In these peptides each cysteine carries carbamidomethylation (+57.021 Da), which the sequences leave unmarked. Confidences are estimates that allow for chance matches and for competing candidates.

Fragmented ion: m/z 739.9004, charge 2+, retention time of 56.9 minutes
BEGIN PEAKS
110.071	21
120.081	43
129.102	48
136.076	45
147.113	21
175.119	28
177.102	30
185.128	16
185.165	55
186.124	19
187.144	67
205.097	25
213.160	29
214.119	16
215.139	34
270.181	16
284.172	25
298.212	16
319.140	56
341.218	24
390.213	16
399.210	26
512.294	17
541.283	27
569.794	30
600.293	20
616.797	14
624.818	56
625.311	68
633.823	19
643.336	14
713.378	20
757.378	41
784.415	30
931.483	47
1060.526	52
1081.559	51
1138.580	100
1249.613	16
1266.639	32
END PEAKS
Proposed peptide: VIQGPNLNMLSHR
Match confidence: high
Formula: C63H107N21O18S
Calculated mass: 1477.7824 Da
Mass error: +2.6 ppm
Cleavages seen: 8 of 12
Protein: 3-dehydroquinate dehydratase (aroQ, A0AA86AKQ7)
Location: 5-17
Taxon: Sulfurospirillum multivorans
Measured neutral mass: 1477.786 Da
Cleavage: one end was not made by the enzyme
Stretches of unproven order: V1-I2, P5-L7, S11-H12
Identified fragments: 175.12 -> y1, 399.21 -> y3, 512.29 -> y4, 643.34 -> y5, 757.38 -> y6, 1081.56 -> y9, 541.28 -> y9 2+, 1138.58 -> y10, 569.79 -> y10 2+, 1266.64 -> y11, 633.82 -> y11 2+, 213.16 -> b2, 341.22 -> b3, 1249.61 -> y11-NH3, 624.82 -> y11-H2O 2+, 625.31 -> y11-NH3 2+, 185.17 -> a2, 110.07 -> immonium H

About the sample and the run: The study covers Sulfurospirillum multivorans and Sulfurospirillum cavolei NBRC 109482. Experimental condition: material: cells; extract: crude extract, short SDS gel cleanup. Digestion: trypsin. Acquired on Orbitrap Fusion with HCD.